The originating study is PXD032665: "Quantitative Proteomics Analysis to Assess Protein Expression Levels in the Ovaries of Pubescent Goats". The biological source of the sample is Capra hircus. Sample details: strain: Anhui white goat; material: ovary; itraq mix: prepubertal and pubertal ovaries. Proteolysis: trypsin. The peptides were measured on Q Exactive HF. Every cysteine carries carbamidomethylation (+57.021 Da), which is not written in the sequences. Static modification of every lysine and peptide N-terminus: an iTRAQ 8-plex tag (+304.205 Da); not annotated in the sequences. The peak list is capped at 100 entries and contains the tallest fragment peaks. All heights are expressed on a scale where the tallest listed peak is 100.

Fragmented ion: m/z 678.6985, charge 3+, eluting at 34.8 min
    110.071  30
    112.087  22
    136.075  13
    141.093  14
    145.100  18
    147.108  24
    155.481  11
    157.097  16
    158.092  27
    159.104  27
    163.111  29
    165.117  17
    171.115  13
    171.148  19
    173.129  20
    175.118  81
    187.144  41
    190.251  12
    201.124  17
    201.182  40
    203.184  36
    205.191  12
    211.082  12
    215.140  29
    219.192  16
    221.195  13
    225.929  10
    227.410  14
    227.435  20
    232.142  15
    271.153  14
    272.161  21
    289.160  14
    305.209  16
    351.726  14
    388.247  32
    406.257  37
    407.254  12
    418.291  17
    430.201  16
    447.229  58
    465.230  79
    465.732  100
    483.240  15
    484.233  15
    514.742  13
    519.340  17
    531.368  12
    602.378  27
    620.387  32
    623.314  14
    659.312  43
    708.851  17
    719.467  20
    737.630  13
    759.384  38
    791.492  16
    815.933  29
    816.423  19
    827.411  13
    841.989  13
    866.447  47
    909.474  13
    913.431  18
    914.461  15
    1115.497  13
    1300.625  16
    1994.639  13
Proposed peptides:
1) TITVALSDGGRPDNTGR | almost certain, 99%
Formula: C77[13C]7H144N27[15N]O30 | Intensity explained: 33% | Observed mass: 2033.074 Da | Order not shown by the fragments: A5-D8, G9-R11, P12-D13, N14-T15
Fragment matches:
ion	m/z
R-NH3 immonium	112.09
y1-NH3+	158.09
y1+	175.12
y2+	232.14
GGR internal	271.15
TVA internal	272.16
whole tag	305.21
b1+	406.26
y4-NH3+	430.20
y4+	447.23
y9++	465.23
b2+	519.34
b3-H2O+	602.38
b3+	620.39
y6+	659.31
b4+	719.47